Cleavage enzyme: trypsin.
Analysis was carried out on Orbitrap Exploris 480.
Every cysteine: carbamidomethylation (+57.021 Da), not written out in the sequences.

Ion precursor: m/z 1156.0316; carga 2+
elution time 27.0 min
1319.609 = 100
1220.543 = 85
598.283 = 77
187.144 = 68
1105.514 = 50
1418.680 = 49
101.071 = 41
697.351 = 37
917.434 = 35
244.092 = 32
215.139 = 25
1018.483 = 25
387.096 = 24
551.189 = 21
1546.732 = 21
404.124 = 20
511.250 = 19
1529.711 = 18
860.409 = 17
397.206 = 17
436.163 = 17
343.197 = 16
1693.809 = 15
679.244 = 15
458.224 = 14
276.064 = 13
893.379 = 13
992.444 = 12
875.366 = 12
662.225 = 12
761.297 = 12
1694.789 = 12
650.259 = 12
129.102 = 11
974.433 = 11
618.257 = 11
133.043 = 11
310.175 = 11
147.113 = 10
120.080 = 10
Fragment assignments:
- 101.071: immonium Q
- 120.080: immonium F
- 129.102: y1-H2O
- 133.043: immonium C(cam)
- 147.113: y1
- 187.144: a2
- 215.139: b2
- 244.092: internal QD
- 276.064: internal DC
- 310.175: y2
- 343.197: b3
- 397.206: y3
- 404.124: internal QDC
- 436.163: internal CFQ
- 458.224: b4
- 511.250: y4
- 551.189: internal QDCF
- 598.283: y5
- 618.257: b5
- 697.351: y6
- 860.409: y7
- 875.366: b7-H2O
- 893.379: b7
- 917.434: y8
- 974.433: b8-H2O
- 992.444: b8
- 1018.483: y9
- 1105.514: y10
- 1220.543: y11
- 1319.609: y12
- 1418.680: y13
- 1529.711: y14-NH3
- 1546.732: y14
- 1693.809: y15
Candidate sequences:
  TIQDCFQVVDSTGYVSNSYK (confidence 99%)
PTMs: only the fixed ones
Molecular formula: C100H151N25O36S
Monoisotopic mass: 2310.0474 Da
Mass error: +0.5 ppm
Share of listed intensity explained: 91%
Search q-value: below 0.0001